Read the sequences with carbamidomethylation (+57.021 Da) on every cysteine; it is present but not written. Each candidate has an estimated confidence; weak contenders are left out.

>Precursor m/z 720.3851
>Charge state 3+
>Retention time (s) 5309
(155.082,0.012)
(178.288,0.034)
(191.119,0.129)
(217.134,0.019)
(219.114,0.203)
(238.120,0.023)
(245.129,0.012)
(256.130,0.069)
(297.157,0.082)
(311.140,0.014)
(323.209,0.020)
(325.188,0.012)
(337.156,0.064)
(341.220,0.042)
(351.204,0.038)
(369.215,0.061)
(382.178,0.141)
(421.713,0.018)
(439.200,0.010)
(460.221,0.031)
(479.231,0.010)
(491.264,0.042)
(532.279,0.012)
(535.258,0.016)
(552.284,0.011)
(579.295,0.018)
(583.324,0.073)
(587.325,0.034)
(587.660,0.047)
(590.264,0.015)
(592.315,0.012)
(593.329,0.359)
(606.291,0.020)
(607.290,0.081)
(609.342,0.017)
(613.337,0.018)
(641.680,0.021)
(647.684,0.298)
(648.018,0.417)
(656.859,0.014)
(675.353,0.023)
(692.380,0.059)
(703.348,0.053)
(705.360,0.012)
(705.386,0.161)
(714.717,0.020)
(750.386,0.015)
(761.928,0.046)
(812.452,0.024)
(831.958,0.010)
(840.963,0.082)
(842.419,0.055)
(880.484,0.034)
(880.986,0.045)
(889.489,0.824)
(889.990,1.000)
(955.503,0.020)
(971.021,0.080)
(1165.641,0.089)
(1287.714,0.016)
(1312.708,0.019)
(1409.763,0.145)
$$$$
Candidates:
1. AFYPGTLPFPLLHVDTGWK	very high
PTMs: none | Theoretical neutral mass: 2158.1251 Da | Intensity explained: 85% | Stretches of unproven order: A1-F2, P10-L11, T16-K19
Assignments: 155.08 is PG internal | 191.12 is a(2) | 217.13 is PF-CO internal | 219.11 is b(2) | 238.12 is PGT-H2O internal | 245.13 is PF internal | 256.13 is PGT internal | 311.14 is FY internal | 369.22 is PGTL internal | 382.18 is b(3) | 421.71 is y(7)++ | 479.23 is b(4) | 491.26 is y(4) | 583.32 is y(10)++ | 593.33 is y(16)+++ | 606.29 is y(5) | 613.34 is PGTLPF internal | 647.68 is y(17)+++ | 648.02 is y(17)+++ 13C | 656.86 is y(11)++ | 705.36 is y(6) | 705.39 is y(12)++ | 750.39 is b(7) | 761.93 is y(13)++ | 812.45 is y(14)++ | 831.96 is y(15)-H2O++ | 840.96 is y(15)++ | 842.42 is y(7) | 880.48 is y(16)-H2O++ | 880.99 is y(16)-H2O++ 13C | 889.49 is y(16)++ | 889.99 is y(16)++ 13C | 955.50 is y(8) | 971.02 is y(17)++ | 1165.64 is y(10) | 1312.71 is y(11) | 1409.76 is y(12)

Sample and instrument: The analysed material came from Escherichia coli. The sample: fraction: peptide SEC fraction 8. enzyme=trypsin. Fragmentation was carried out by HCD, with Orbitrap Fusion Lumos as the instrument.